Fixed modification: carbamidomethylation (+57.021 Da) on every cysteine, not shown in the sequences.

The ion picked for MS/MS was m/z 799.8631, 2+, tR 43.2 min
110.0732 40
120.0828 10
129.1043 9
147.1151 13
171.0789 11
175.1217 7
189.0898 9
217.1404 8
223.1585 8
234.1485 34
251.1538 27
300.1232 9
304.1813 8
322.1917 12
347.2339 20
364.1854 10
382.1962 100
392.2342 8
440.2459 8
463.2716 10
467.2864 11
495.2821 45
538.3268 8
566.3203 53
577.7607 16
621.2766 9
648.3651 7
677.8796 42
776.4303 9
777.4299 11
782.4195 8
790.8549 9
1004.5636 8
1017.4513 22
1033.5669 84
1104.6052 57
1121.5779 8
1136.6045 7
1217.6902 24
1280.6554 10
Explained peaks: 110.07 = imm(H) | 120.08 = imm(F) | 175.12 = y1 | 577.76 = y10^2 | 621.28 = y11^2 | 790.85 = precursor-18^2 | 1017.45 = y9
Proposed peptides:
1) LN(-nh3)FSHGDFEEHGAR, 40%
Observed mass: 1597.712 Da

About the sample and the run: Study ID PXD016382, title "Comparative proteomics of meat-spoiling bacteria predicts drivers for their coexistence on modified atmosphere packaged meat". Conditions of this sample: material: bacterial cells; medium: meat simulation medium; time: exponential growth phase. Cleaved with trypsin. Fragmentation by HCD; spectra measured on Q Exactive HF-X.